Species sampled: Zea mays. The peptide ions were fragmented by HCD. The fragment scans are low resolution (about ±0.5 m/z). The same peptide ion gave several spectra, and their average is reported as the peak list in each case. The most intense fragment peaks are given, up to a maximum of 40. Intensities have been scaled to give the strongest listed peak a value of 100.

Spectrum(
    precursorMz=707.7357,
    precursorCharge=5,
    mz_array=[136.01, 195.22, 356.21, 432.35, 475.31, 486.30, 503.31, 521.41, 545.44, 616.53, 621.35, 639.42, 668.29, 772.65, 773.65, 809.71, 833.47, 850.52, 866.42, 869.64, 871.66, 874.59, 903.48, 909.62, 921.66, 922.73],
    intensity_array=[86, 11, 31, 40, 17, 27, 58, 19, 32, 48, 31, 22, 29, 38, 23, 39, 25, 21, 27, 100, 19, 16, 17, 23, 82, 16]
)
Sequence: FPSGNYPSSEGNESDHLVHWC[Carbamidomethyl]HGAPGVALTLAK
Certainty: 0.90
Not ruled out: n/a
Explained intensity: 63%
Backbone bonds with an ion: 9 of 32
Residues whose order the peaks leave open: F1-G4, Y6-S8, S9-V18, H19-A24, G26-V27, T30-K33
Peaks accounted for: 869.64 y9; 136.01 Y immonium; 503.31 b5; 616.53 y6; 432.35 y4; 809.71 y15^2; 772.65 y8; 545.44 y5; 486.30 b5-17; 833.47 b8-17; 773.65 y8 M+1; 850.52 b8; 475.31 a5; 195.22 b4^2